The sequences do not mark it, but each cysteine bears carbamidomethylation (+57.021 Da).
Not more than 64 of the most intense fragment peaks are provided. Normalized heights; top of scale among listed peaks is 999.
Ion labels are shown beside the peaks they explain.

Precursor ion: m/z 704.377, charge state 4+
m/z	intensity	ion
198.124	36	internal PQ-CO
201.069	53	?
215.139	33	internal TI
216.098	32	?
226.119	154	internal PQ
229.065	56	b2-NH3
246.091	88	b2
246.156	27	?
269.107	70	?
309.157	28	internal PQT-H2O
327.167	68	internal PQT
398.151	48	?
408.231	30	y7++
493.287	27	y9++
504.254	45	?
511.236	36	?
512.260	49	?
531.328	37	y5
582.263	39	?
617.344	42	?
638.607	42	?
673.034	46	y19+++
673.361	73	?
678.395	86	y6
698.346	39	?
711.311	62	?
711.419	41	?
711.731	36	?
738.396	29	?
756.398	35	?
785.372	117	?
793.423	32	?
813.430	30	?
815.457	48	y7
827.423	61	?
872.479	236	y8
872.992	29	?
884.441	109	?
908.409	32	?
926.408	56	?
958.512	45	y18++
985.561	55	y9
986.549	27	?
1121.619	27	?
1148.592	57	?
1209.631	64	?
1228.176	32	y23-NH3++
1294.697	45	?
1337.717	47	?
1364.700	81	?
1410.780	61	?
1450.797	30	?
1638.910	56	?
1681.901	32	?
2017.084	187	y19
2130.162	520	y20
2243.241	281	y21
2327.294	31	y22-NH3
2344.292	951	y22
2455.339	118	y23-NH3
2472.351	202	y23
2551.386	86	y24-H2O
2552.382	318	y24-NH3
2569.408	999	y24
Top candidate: MNPQTILTGDRPTGPLHLGHFVGSLR (0.90)
Modified residues: none
Bond coverage: 12 of 25
Observed mass: 2813.479 Da
Order taken from the database: M1-N2, G9-H17, V22-R26

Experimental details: Sample origin: Enterobacter cloacae. The sample: strain: ATCC 23355; material: cell lysate; extract: streptavidin enrichment of click-labelled proteins. enzyme=trypsin. Acquired on Q Exactive Plus. Fragment m/z values are singly charged equivalents where a charge could be assigned, and as recorded otherwise.